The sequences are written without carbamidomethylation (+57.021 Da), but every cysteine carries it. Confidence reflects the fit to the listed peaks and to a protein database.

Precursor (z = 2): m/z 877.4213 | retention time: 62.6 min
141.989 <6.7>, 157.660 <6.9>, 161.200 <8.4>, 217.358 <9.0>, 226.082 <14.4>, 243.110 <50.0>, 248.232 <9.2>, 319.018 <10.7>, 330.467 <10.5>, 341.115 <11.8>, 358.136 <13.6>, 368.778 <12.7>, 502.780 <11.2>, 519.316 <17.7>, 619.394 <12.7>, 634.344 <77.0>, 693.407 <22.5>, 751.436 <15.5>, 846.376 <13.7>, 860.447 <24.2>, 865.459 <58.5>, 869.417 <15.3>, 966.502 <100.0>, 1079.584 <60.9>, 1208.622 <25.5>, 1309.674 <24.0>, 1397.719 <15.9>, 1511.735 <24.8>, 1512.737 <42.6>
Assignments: 966.502 is y(8); 1079.584 is y(9); 865.459 is y(7); 243.110 is b(2); 1512.737 is y(13) isotope; 1208.622 is y(10); 1511.735 is y(13); 1309.674 is y(11); 693.407 is y(5); 226.082 is b(2)-NH3; 358.136 is b(3)
Likeliest peptide: NQDSTELTGDINYRK
ID confidence: almost certain, 99%
Elemental formula: C72H116N22O29; Calculated mass: 1752.8279 Da; Share of listed intensity explained: 60%; Bonds covered: 8 of 14; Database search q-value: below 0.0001; Precursor neutral mass: 1752.828 Da; Residues whose order the peaks leave open: N1-Q2, G9-D10, I11-K15

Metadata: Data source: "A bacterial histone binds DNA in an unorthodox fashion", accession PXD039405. Experimental condition: organism: Bdellovibrio bacteriovorus; material: cells; extract: whole cell extract; method: Q Exactive, HCD, 120 min gradient. Proteins were subjected to digestion with trypsin. Method used for fragmentation: HCD.